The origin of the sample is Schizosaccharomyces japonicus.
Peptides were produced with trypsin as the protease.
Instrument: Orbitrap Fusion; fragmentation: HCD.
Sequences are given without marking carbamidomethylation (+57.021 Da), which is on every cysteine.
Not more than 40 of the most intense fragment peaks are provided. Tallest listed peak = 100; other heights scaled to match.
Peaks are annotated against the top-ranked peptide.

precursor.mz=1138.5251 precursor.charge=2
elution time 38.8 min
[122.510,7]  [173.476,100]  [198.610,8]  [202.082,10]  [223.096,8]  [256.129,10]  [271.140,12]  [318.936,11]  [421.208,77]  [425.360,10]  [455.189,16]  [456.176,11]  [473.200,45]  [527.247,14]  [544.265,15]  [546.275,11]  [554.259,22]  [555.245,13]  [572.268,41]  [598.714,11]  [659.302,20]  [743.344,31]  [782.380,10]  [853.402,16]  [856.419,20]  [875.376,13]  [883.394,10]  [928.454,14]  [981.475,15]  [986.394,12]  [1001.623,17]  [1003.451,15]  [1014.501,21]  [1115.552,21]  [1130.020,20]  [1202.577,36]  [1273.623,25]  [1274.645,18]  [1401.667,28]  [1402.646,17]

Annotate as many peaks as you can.
421.208 is y4 | 743.344 is y7 +HAN | 856.419 is y8 +L | 1014.501 is y10 +SA | 1115.552 is y11 +T | 1202.577 is y12 +S | 1273.623 is y13 +A | 1401.667 is y15 +GA | 271.140 is b3 +GVN | 473.200 is b5 +SD | 572.268 is b6 +V | 659.302 is b7 +S | 875.376 is b9 +SE | 1003.451 is b11 +GA | 455.189 is b5-H2O | 456.176 is b5-NH3 | 554.259 is b6-H2O | 555.245 is b6-NH3 | 986.394 is b11-NH3 | 1130.020 is parent-NH3 2+ | 202.082 is internal NS | 256.129 is internal PSA

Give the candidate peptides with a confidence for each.
GVNSDVSSEGAASTSALHANPSAF (99%)